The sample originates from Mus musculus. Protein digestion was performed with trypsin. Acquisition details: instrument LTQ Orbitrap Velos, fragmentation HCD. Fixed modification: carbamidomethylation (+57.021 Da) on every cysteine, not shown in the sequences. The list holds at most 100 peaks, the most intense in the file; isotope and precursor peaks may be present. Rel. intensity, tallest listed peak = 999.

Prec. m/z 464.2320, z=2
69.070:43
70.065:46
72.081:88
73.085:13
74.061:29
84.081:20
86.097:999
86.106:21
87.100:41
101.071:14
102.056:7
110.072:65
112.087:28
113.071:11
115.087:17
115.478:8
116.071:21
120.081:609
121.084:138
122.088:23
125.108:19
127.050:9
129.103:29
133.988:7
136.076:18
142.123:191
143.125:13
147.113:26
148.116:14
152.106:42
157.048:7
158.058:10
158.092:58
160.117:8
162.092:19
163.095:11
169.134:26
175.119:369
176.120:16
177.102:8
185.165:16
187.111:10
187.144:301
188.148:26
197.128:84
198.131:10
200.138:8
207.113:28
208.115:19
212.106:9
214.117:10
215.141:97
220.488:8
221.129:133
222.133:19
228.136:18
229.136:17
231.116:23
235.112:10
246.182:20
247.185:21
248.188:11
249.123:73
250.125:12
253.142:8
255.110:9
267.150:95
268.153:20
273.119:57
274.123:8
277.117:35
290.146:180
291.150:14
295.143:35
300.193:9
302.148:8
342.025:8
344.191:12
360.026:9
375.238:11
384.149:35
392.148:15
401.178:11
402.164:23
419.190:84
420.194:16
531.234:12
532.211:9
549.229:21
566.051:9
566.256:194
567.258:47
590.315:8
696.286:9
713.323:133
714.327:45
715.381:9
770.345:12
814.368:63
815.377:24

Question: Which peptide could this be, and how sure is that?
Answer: ITFFEDR
ID confidence: 0.99

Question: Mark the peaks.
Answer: imm(L/I) 86.10 | imm(F) 120.08 | y(1) 175.12 | a(2) 187.14 | y(4) 566.26 | y(2) 290.15 | imm(F) isotope 121.08 | int. TF-CO 221.13 | y(5) 713.32 | b(2) 215.14 | int. FF-CO 267.15 | y(3) 419.19 | b(2)-H2O 197.13 | int. TF 249.12 | y(6) 814.37 | y(1)-NH3 158.09 | y(2)-NH3 273.12 | y(4) isotope 567.26 | y(5) isotope 714.33 | imm(L/I) isotope 87.10 | int. FF 295.14 | int. FE 277.12 | imm(T) 74.06 | imm(R-NH3) 112.09 | a(2) isotope 188.15 | y(6) isotope 815.38 | y(3)-NH3 402.16 | imm(F) 2nd isotope 122.09 | y(4)-NH3 549.23 | int. FF-CO isotope 268.15 | int. TF-CO isotope 222.13 | y(3) isotope 420.19 | int. FED 392.15 | y(2) isotope 291.15 | int. TF isotope 250.13 | b(3)-H2O 344.19 | y(3)-H2O 401.18 | b(2)-H2O isotope 198.13 | y(2)-NH3 isotope 274.12 | imm(E) 102.06

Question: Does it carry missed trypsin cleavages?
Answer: None present.

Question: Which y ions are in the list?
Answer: y1, y2, y3, y4, y5 and y6.